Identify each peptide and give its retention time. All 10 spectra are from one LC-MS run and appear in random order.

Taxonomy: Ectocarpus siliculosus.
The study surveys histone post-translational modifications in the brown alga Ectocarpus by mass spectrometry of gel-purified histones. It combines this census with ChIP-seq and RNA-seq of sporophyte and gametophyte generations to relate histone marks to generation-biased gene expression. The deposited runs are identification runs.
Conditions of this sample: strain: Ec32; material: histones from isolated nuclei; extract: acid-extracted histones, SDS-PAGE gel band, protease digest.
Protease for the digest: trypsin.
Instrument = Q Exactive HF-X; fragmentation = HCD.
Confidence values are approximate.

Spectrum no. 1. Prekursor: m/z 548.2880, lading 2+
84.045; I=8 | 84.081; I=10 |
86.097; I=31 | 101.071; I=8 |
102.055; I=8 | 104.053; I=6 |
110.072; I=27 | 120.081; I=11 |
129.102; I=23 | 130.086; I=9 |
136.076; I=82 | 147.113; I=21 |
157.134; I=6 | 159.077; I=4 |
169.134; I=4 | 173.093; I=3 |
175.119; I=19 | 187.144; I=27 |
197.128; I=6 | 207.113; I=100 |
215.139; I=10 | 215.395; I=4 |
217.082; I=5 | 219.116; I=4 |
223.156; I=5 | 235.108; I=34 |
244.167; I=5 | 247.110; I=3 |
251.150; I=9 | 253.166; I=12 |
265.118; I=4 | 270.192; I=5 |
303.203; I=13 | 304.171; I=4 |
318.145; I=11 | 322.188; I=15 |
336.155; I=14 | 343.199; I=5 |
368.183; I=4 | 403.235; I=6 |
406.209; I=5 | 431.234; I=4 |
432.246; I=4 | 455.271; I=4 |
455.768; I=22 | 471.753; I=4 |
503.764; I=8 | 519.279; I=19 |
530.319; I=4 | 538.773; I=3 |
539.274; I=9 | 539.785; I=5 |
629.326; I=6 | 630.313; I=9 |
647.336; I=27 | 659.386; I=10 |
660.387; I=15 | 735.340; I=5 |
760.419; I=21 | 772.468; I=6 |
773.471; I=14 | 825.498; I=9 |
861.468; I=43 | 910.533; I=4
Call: AYTLQSEGVK
Confidence: 0.99
Ions assigned: 147.113 (y1 +K) | 303.203 (y3 +GV) | 432.246 (y4 +E) | 519.279 (y5 +S) | 647.336 (y6 +Q) | 760.419 (y7 +L) | 861.468 (y8 +T) | 431.234 (y8^2+) | 235.108 (b2 +AY) | 336.155 (b3 +T) | 129.102 (y1-H2O) | 130.086 (y1-NH3) | 629.326 (y6-H2O) | 630.313 (y6-NH3) | 503.764 (y9-H2O^2+) | 318.145 (b3-H2O) | 207.113 (a2) | 187.144 (internal TL-CO) | 197.128 (internal TL-H2O) | 215.139 (internal TL) | 217.082 (internal SE) | 247.110 (internal YT-H2O) | 265.118 (internal YT) | 343.199 (internal TLQ) | 84.045 (imm E-H2O) | 84.081 (imm K-NH3) | 86.097 (imm L/I) | 101.071 (imm Q) | 102.055 (imm E) | 136.076 (imm Y)
Eluted at 34.9 min

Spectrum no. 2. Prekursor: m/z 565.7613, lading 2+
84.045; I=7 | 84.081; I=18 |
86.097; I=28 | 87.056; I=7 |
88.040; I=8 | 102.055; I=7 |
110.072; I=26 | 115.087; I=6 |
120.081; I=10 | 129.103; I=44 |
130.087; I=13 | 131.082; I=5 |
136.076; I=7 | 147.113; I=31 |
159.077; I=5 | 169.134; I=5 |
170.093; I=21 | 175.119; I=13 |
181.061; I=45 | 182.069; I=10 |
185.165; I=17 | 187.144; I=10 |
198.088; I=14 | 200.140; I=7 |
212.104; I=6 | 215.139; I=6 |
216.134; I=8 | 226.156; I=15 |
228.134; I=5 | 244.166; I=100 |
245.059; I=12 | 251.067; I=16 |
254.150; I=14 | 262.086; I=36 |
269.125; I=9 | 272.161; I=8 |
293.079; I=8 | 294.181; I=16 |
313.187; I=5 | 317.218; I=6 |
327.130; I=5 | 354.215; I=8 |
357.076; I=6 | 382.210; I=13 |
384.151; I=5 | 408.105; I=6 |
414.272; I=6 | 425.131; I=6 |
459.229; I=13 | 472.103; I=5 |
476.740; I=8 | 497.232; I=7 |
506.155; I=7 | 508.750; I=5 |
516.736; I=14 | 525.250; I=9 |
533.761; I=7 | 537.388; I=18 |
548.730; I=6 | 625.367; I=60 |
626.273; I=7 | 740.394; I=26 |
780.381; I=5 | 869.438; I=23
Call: NM[Oxidation]EDPNGLPK
Confidence: 0.99
Ions assigned: 147.113 (y1 +K) | 244.166 (y2 +P) | 414.272 (y4 +GL) | 625.367 (y6 +PN) | 313.187 (y6^2+) | 740.394 (y7 +D) | 869.438 (y8 +E) | 262.086 (b2 +NM[Oxidation]) | 506.155 (b4 +ED) | 129.103 (y1-H2O) | 130.087 (y1-NH3) | 226.156 (y2-H2O) | 198.088 (b2-CH4SO) | 245.059 (b2-NH3) | 327.130 (b3-CH4SO) | 87.056 (a1) | 533.761 (parent-CH4SO^2+) | 269.125 (internal PNG) | 382.210 (internal PNGL) | 384.151 (internal DPNG) | 84.045 (imm E-H2O) | 84.081 (imm K-NH3) | 86.097 (imm L/I) | 88.040 (imm D) | 102.055 (imm E)
Eluted at 28.4 min

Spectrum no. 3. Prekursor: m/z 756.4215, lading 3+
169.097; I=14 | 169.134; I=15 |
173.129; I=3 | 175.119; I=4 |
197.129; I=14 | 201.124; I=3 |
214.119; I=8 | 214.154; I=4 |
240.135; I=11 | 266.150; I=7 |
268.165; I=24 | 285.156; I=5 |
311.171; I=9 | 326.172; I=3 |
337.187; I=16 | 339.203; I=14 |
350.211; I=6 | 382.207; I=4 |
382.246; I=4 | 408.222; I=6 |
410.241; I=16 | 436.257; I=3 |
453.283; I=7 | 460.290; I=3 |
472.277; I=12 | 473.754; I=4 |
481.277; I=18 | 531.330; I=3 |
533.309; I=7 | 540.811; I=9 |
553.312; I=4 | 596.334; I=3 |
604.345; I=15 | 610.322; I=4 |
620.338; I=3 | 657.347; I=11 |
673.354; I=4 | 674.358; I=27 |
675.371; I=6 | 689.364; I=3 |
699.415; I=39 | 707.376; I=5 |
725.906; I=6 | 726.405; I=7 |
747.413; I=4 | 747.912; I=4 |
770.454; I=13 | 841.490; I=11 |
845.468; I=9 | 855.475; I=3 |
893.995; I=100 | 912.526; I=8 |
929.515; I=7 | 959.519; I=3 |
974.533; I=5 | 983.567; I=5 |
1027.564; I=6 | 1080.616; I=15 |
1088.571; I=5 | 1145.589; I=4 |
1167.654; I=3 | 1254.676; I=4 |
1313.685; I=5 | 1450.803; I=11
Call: AAAPVAPPAAPVSSPAAAAPAAGAGKK
Confidence: 0.99
Ions assigned: 460.290 (y5) | 531.330 (y6 +A) | 699.415 (y8 +PA) | 350.211 (y8^2+) | 770.454 (y9 +A) | 841.490 (y10 +A) | 912.526 (y11 +A) | 983.567 (y12 +A) | 1080.616 (y13 +P) | 540.811 (y13^2+) | 1167.654 (y14 +S) | 1254.676 (y15 +S) | 1450.803 (y17 +PV) | 725.906 (y17^2+) | 845.468 (y20^2+ +PAA) | 893.995 (y21^2+ +P) | 929.515 (y22^2+ +A) | 214.119 (b3 +AAA) | 311.171 (b4 +P) | 410.241 (b5 +V) | 481.277 (b6 +A) | 382.246 (a5) | 453.283 (a6) | 169.097 (internal AP) | 169.134 (internal PV-CO) | 197.129 (internal PV) | 240.135 (internal AAP) | 266.150 (internal APP) | 268.165 (internal APV) | 285.156 (internal AAAA) | 337.187 (internal APPA) | 339.203 (internal AAPV) | 382.207 (internal PAAAA) | 436.257 (internal PAAPV) | 533.309 (internal PVAPPA) | 726.405 (y17^2+ isotope)
Eluted at 46.6 min

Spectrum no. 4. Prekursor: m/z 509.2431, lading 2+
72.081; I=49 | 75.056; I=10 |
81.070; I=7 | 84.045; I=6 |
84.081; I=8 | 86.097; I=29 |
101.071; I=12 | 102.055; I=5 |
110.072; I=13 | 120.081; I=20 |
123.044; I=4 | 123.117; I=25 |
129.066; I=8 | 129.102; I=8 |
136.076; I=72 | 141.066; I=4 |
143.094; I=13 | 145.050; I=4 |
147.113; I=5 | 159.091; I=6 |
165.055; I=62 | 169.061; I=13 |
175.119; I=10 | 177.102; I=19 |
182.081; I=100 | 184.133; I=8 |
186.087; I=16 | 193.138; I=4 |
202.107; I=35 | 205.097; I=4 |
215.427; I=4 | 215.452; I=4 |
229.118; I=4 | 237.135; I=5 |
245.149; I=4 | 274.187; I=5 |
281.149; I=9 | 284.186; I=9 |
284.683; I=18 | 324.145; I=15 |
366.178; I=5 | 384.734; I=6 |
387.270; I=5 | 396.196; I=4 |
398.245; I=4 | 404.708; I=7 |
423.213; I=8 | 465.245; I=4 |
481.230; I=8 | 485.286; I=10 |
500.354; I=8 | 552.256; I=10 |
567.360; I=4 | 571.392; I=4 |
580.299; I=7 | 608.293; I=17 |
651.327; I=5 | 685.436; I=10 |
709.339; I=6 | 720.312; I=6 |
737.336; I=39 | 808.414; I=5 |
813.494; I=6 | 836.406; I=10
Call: GQWHVEVY
Confidence: 0.99
Ions assigned: 182.081 (y1 +Y) | 281.149 (y2 +V) | 186.087 (b2 +GQ) | 608.293 (b5 +WHV) | 737.336 (b6 +E) | 836.406 (b7 +V) | 169.061 (b2-NH3) | 720.312 (b6-NH3) | 580.299 (a5) | 709.339 (a6) | 808.414 (a7) | 229.118 (internal VE) | 237.135 (internal HV) | 324.145 (internal WH) | 366.178 (internal HVE) | 423.213 (internal WHV) | 465.245 (internal HVEV) | 552.256 (internal WHVE) | 72.081 (imm V) | 84.045 (imm E-H2O) | 101.071 (imm Q) | 102.055 (imm E) | 110.072 (imm H) | 136.076 (imm Y) | 159.091 (imm W)
Eluted at 52.8 min

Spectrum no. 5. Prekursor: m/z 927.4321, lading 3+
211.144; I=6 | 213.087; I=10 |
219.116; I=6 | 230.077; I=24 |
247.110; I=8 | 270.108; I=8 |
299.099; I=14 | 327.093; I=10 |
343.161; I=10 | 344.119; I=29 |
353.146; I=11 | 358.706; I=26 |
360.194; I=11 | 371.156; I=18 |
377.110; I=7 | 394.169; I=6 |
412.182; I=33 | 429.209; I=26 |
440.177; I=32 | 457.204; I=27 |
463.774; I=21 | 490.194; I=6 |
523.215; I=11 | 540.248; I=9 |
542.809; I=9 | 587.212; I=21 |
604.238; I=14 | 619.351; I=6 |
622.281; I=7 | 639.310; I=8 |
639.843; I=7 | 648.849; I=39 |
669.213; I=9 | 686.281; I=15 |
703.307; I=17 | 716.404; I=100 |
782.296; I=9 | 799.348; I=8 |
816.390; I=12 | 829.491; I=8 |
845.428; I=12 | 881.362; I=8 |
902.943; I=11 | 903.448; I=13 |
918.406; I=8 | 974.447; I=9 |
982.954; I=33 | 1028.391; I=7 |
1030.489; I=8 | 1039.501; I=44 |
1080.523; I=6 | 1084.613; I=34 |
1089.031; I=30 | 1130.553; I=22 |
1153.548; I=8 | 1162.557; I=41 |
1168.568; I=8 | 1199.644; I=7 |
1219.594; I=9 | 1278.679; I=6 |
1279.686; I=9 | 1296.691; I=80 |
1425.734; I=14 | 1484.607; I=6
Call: GGDNIM[Oxidation]VLC[Carbamidomethyl]DTYEPDGTPLPTNTRK
Confidence: 0.99
Ions assigned: 619.351 (y5) | 716.404 (y6 +P) | 358.706 (y6^2+) | 829.491 (y7 +L) | 463.774 (y8^2+ +P) | 1084.613 (y10 +GT) | 542.809 (y10^2+) | 1199.644 (y11 +D) | 1296.691 (y12 +P) | 648.849 (y12^2+) | 1425.734 (y13 +E) | 845.428 (y15^2+ +TY) | 902.943 (y16^2+ +D) | 982.954 (y17^2+ +C[Carbamidomethyl]) | 1039.501 (y18^2+ +L) | 1089.031 (y19^2+ +V) | 1162.557 (y20^2+ +M[Oxidation]) | 230.077 (b3 +GGD) | 344.119 (b4 +N) | 457.204 (b5 +I) | 604.238 (b6 +M[Oxidation]) | 703.307 (b7 +V) | 816.390 (b8 +L) | 1484.607 (b13) | 1278.679 (y12-H2O) | 639.843 (y12-H2O^2+) | 974.447 (y17-NH3^2+) | 1030.489 (y18-H2O^2+) | 1080.523 (y19-NH3^2+) | 1130.553 (y20-CH4SO^2+) | 1153.548 (y20-H2O^2+) | 327.093 (b4-NH3) | 440.177 (b5-NH3) | 587.212 (b6-NH3) | 639.310 (b7-CH4SO) | 686.281 (b7-NH3) | 429.209 (a5) | 211.144 (internal PL) | 213.087 (internal PD) | 219.116 (internal M[Oxidation]V-CO) | 247.110 (internal M[Oxidation]V) | 270.108 (internal PDG) | 343.161 (internal DNI) | 360.194 (internal IM[Oxidation]V) | 371.156 (internal PDGT) | 377.110 (internal C[Carbamidomethyl]DT) | 490.194 (internal DNIM[Oxidation]) | 903.448 (y16^2+ isotope) | 1279.686 (y12-H2O isotope)
Eluted at 62.0 min

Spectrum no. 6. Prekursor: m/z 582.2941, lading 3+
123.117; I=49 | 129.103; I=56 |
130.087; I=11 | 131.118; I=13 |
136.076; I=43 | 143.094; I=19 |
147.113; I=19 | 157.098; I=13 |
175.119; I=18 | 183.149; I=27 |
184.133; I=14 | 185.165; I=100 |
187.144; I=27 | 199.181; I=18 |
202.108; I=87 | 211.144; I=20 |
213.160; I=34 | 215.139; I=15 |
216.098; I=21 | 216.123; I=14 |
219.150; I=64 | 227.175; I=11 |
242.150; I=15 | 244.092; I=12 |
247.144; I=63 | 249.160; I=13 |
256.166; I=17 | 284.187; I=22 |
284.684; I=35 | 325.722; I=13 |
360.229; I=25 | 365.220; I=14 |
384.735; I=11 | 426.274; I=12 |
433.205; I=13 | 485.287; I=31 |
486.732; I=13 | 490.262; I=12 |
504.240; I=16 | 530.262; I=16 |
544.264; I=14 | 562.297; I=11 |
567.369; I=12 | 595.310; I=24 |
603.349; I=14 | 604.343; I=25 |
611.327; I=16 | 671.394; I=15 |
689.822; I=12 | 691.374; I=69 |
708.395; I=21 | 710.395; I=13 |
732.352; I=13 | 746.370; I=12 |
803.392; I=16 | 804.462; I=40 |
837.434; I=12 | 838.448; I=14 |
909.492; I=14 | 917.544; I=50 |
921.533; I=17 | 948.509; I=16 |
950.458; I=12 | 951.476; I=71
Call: GVPLYQHFADLAGNDK
Confidence: 0.99
Ions assigned: 147.113 (y1 +K) | 433.205 (y4 +GND) | 504.240 (y5 +A) | 732.352 (y7 +DL) | 803.392 (y8 +A) | 950.458 (y9 +F) | 544.264 (y10^2+ +H) | 689.822 (y12^2+ +YQ) | 746.370 (y13^2+ +L) | 530.262 (y14^3+ +P) | 157.098 (b2 +GV) | 130.087 (y1-NH3) | 129.103 (a2) | 136.076 (imm Y)
Eluted at 62.2 min

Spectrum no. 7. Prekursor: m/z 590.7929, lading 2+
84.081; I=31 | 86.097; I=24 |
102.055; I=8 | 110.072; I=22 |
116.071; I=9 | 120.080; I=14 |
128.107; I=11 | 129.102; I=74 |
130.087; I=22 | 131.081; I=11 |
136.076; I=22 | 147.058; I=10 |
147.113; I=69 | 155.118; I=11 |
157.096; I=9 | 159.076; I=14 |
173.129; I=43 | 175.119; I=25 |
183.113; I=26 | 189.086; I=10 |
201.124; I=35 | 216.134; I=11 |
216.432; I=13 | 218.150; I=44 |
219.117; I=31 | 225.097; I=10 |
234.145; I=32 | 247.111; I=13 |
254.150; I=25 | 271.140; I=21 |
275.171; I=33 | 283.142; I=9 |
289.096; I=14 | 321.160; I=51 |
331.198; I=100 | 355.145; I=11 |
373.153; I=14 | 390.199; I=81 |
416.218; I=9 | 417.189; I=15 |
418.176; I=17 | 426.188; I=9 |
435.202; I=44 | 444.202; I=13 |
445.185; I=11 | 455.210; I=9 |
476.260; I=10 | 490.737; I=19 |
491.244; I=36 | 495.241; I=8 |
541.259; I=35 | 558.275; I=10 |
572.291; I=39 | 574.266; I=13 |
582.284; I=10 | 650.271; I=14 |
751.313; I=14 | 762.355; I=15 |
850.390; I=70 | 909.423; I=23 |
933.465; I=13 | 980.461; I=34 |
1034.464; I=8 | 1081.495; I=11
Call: VTAFC[Carbamidomethyl]RDPSK
Confidence: 0.99
Ions assigned: 147.113 (y1 +K) | 234.145 (y2 +S) | 331.198 (y3 +P) | 762.355 (y6 +C[Carbamidomethyl]RD) | 909.423 (y7 +F) | 980.461 (y8 +A) | 490.737 (y8^2+) | 541.259 (y9^2+ +T) | 201.124 (b2 +VT) | 850.390 (b7) | 1034.464 (b9 +PS) | 129.102 (y1-H2O) | 130.087 (y1-NH3) | 216.134 (y2-H2O) | 183.113 (b2-H2O) | 254.150 (b3-H2O) | 417.189 (b7-NH3^2+) | 173.129 (a2) | 582.284 (parent-NH3^2+) | 84.081 (imm K-NH3) | 120.080 (imm F)
Eluted at 24.7 min

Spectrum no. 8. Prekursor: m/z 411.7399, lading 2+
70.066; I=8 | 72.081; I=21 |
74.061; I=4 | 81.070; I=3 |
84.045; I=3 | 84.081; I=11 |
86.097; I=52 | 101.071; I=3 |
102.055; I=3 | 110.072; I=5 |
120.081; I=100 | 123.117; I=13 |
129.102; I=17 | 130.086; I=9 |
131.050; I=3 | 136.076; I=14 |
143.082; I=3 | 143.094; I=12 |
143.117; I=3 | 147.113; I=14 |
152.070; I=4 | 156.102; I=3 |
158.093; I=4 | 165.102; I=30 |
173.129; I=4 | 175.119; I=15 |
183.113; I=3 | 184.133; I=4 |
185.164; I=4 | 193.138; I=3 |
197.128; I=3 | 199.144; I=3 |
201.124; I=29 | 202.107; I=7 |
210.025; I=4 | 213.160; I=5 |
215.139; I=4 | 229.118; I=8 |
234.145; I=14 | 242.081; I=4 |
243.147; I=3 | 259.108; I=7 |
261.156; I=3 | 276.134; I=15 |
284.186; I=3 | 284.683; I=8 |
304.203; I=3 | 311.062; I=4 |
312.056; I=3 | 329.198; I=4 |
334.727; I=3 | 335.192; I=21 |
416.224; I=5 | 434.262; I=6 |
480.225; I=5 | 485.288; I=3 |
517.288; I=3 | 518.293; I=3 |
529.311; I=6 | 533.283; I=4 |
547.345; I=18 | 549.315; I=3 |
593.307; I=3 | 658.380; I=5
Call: FQLVTSK
Confidence: 0.99
Ions assigned: 147.113 (y1 +K) | 234.145 (y2 +S) | 335.192 (y3 +T) | 434.262 (y4 +V) | 547.345 (y5 +L) | 276.134 (b2 +FQ) | 129.102 (y1-H2O) | 130.086 (y1-NH3) | 658.380 (y6-NH3) | 329.198 (y6-H2O^2+) | 259.108 (b2-NH3) | 173.129 (internal VT-CO) | 183.113 (internal VT-H2O) | 185.164 (internal LV-CO) | 201.124 (internal VT) | 213.160 (internal LV) | 72.081 (imm V) | 74.061 (imm T) | 84.045 (imm Q-NH3) | 84.081 (imm K-NH3) | 86.097 (imm L/I) | 101.071 (imm Q) | 120.081 (imm F)
Eluted at 39.1 min

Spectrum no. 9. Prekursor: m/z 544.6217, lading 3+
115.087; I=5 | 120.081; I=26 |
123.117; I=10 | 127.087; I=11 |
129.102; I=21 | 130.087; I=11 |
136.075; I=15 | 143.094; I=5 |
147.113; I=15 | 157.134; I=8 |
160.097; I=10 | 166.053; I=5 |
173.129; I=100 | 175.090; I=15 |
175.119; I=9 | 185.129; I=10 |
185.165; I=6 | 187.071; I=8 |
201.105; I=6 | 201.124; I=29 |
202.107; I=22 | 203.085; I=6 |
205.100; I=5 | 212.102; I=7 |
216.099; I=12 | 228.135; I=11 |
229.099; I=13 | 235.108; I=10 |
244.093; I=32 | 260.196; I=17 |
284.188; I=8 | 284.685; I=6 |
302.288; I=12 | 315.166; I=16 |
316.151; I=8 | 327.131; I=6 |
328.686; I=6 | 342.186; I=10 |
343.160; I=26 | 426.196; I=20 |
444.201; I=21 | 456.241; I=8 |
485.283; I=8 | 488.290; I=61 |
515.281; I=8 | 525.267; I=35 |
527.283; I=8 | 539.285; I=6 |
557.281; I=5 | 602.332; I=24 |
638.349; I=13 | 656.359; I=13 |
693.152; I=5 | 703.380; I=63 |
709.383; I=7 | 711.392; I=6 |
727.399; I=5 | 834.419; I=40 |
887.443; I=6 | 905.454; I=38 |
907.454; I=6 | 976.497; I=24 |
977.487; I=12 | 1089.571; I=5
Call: TVDAGVLAAMTNPMLK
Confidence: 0.99
Ions assigned: 147.113 (y1 +K) | 260.196 (y2 +L) | 488.290 (y4 +PM) | 602.332 (y5 +N) | 703.380 (y6 +T) | 834.419 (y7 +M) | 905.454 (y8 +A) | 976.497 (y9 +A) | 1089.571 (y10 +L) | 201.124 (b2 +TV) | 316.151 (b3 +D) | 444.201 (b5 +AG) | 656.359 (b7 +VL) | 727.399 (b8 +A) | 129.102 (y1-H2O) | 130.087 (y1-NH3) | 887.443 (y8-H2O) | 426.196 (b5-H2O) | 525.267 (b6-H2O) | 638.349 (b7-H2O) | 709.383 (b8-H2O) | 173.129 (a2) | 157.134 (internal LA-CO) | 175.090 (internal AM-CO) | 185.129 (internal LA) | 187.071 (internal DA) | 201.105 (internal PM-CO) | 203.085 (internal AM) | 212.102 (internal NP) | 216.099 (internal TN) | 228.135 (internal AGV) | 229.099 (internal PM) | 244.093 (internal DAG) | 342.186 (internal PML) | 343.160 (internal VDAG)
Eluted at 82.2 min

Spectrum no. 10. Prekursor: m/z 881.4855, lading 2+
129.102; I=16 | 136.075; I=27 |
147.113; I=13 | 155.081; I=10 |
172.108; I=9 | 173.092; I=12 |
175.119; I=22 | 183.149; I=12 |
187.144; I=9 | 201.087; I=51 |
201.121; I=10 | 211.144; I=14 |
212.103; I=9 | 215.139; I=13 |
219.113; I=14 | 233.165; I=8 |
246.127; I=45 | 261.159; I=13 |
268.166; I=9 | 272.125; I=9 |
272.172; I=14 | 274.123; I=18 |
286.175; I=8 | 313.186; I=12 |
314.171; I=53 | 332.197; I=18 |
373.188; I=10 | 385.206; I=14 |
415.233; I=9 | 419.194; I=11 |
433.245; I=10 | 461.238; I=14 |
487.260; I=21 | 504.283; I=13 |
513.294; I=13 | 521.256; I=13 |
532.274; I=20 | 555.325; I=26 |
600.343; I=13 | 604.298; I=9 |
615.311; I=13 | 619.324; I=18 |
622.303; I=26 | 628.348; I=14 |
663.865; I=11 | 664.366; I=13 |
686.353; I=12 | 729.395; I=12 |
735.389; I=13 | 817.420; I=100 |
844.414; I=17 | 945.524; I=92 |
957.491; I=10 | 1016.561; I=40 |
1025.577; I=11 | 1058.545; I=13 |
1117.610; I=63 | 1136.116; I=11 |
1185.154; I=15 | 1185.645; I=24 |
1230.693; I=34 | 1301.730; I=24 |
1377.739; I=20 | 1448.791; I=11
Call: AELFALTAPLITTSEGK
Confidence: 0.99
Ions assigned: 147.113 (y1 +K) | 521.256 (y5) | 622.303 (y6 +T) | 735.389 (y7 +I) | 945.524 (y9 +PL) | 1016.561 (y10 +A) | 1117.610 (y11 +T) | 1230.693 (y12 +L) | 1301.730 (y13 +A) | 1448.791 (y14 +F) | 201.087 (b2 +AE) | 314.171 (b3 +L) | 461.238 (b4 +F) | 532.274 (b5 +A) | 129.102 (y1-H2O) | 604.298 (y6-H2O) | 173.092 (a2) | 286.175 (a3) | 433.245 (a4) | 504.283 (a5) | 332.197 (internal LFA)
Eluted at 87.3 min